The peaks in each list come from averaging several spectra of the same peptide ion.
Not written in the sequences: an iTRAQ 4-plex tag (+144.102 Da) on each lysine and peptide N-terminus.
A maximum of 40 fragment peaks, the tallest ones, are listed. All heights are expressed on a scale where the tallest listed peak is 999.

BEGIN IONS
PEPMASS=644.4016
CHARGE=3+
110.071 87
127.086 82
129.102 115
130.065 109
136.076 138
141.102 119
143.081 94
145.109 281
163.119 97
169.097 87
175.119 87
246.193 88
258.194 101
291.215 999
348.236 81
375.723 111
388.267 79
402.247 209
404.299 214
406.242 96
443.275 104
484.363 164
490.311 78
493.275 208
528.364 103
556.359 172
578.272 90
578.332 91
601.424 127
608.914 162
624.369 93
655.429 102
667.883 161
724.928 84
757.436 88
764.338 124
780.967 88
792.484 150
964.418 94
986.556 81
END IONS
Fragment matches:
* 291.215 = y1
* 406.242 = y2
* 792.484 = y4
* 624.369 = y8(2+)
* 667.883 = y9(2+)
* 780.967 = y11(2+)
* 258.194 = b1
* 484.363 = b3
* 145.109 = cleaved tag
Proposed peptides: {"IILISENLVNKDK": 0.99}
Modifications: only the fixed ones | Calculated mass: 1930.1828 Da | Bonds covered: 8 of 12 | Order not fixed by the main ion series: E6-V9, N10-K11

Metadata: The biological material was derived from Plasmodium falciparum. The fragments were produced by HCD.